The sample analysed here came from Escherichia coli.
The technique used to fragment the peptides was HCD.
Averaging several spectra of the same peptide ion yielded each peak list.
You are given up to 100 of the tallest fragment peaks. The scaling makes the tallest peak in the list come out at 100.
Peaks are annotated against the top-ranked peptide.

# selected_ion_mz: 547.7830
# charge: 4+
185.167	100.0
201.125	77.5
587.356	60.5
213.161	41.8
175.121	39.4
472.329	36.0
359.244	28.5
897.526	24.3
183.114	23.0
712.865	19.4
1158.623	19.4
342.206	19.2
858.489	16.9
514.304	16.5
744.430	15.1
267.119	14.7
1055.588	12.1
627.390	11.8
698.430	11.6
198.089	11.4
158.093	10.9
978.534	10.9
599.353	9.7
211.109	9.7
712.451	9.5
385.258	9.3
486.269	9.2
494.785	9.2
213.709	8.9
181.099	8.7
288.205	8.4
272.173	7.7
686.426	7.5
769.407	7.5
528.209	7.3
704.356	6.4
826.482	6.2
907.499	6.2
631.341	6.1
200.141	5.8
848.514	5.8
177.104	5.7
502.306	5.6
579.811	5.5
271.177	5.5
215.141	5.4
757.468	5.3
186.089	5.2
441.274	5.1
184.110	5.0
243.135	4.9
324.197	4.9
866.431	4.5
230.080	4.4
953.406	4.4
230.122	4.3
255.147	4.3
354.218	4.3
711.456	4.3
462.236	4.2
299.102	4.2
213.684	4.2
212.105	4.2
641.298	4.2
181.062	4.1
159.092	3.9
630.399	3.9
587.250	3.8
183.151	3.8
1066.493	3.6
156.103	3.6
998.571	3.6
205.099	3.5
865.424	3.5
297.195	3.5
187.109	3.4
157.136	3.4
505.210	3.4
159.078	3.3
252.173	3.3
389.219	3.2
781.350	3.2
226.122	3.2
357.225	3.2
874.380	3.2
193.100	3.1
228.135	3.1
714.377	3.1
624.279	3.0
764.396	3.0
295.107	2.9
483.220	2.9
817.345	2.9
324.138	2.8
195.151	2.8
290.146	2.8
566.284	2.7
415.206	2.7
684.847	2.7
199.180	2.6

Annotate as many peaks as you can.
{"158.09": "y1-NH3", "175.12": "y1", "185.17": "a2", "195.15": "b2-H2O", "213.16": "b2", "271.18": "y2-NH3", "288.21": "y2", "324.20": "b3-H2O", "342.21": "b3", "359.24": "y3", "441.27": "b4", "472.33": "y4", "587.36": "y5", "686.43": "y6", "757.47": "y7", "865.42": "y16-H2O(2+)"}

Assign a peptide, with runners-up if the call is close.
IVEVLGDNMGT(+114.04)GMAVDIALR (0.99)